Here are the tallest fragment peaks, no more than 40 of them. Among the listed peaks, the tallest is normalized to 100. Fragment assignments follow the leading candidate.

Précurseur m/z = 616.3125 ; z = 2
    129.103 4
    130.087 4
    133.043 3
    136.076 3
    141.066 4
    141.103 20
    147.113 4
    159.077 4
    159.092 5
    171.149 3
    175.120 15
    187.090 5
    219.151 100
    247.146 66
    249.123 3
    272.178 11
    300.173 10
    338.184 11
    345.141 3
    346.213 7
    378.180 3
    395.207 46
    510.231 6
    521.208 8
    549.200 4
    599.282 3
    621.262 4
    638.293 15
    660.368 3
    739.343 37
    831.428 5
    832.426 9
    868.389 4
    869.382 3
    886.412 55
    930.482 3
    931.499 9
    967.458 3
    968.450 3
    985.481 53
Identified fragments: imm Y at 136.076, y(1) at 175.120, a(2) at 219.151, b(2) at 247.146, internal FT at 249.123, y(2) at 338.184, b(3) at 346.213, y(3) at 510.231, y(4)-NH3 at 621.262, y(4) at 638.293, y(5) at 739.343, y(6)-NH3 at 869.382, y(6) at 886.412, y(7)-NH3 at 968.450, y(7) at 985.481
Possible peptides:
1. FVVFTQD[Carbamidomethyl]YR (0.35)
2. something unlisted (0.65)

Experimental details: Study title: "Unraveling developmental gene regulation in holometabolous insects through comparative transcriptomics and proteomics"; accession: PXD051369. Taxon: Bombyx mori. Sample conditions: material: whole animal; time: egg, freshly laid (white); stage: egg. Digestion enzyme: trypsin. MS/MS on Orbitrap Exploris 480, fragmentation by HCD.